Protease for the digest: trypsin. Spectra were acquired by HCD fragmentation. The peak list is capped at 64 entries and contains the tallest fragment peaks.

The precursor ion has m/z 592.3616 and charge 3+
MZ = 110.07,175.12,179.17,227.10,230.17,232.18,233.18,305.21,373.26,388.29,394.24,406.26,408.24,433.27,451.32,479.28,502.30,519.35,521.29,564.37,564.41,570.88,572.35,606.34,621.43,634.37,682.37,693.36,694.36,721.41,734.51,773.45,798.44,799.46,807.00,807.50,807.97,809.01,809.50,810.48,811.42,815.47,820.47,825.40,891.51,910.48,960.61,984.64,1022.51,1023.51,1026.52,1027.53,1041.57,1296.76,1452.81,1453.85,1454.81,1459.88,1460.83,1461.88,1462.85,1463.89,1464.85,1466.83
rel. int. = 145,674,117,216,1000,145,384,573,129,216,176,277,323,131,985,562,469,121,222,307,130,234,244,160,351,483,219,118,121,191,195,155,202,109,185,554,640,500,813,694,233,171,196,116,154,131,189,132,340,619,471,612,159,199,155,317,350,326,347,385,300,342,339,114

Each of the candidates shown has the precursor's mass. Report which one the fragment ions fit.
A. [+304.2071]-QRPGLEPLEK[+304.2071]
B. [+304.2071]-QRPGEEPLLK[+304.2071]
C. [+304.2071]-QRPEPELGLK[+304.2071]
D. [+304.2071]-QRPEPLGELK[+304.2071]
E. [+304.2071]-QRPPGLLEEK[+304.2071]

[+304.2071]-QRPEPELGLK[+304.2071], choice C. Totals of matched b and y ions: 2 for A, 4 for B, 11 for C, 7 for D and 2 for E.

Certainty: very strong
Assignments:
- 305.21: tag ion
- 408.24: b4^2
- 433.27: b1
- 451.32: y1
- 521.29: b6^2
- 564.41: y2
- 572.35: b2-17
- 606.34: b8^2
- 621.43: y3
- 734.51: y4
- 798.44: b4-17
- 815.47: b4
- 960.61: y6
- 1041.57: b6